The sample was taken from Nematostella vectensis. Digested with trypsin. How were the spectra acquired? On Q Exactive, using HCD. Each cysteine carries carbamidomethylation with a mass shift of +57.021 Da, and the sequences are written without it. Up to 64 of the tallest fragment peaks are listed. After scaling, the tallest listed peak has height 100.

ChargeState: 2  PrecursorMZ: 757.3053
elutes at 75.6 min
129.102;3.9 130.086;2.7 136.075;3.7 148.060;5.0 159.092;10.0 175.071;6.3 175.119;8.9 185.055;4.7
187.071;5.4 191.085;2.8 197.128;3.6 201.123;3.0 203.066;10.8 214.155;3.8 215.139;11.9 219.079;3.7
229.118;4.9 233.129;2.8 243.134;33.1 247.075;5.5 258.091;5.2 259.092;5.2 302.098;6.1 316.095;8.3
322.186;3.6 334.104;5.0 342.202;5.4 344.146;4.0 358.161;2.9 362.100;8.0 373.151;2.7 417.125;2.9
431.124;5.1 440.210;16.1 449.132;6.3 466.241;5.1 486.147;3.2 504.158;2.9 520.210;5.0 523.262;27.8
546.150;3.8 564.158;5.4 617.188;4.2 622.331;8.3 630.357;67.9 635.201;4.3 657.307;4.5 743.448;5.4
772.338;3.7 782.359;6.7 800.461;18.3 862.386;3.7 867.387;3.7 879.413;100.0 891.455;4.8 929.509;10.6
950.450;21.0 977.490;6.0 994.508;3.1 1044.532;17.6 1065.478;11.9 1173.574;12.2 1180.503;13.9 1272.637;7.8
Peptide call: DSMDDAPCVGGSFR
Conf.: 99%
Mods: only the fixed ones | Calculated monoisotopic mass: 1512.5973 Da | Mass error: -0.8 ppm | Matched intensity: 53% | From protein: Lysozyme (NEMVEDRAFT_v1g242983, A7S5E7) | Precursor neutral mass: 1512.596 Da | Order not shown by the fragments: D1-S2, G11-S12
Peak identities: 175.071 a2, 175.119 y1, 185.055 b2-H2O, 187.071 int DA, 191.085 int SM-CO, 203.066 b2, 219.079 int SM, 247.075 int MD, 258.091 int PC, 302.098 int DDA, 316.095 b3-H2O, 322.186 y2, 334.104 b3, 362.100 int MDD, 431.124 b4-H2O, 440.210 y8++, 449.132 b4, 466.241 y4, 523.262 y5, 546.150 b5-H2O, 564.158 b5, 617.188 b6-H2O, 622.331 y6, 635.201 b6, 782.359 y7, 862.386 y8-NH3, 879.413 y8, 950.450 y9, 1065.478 y10, 1180.503 y11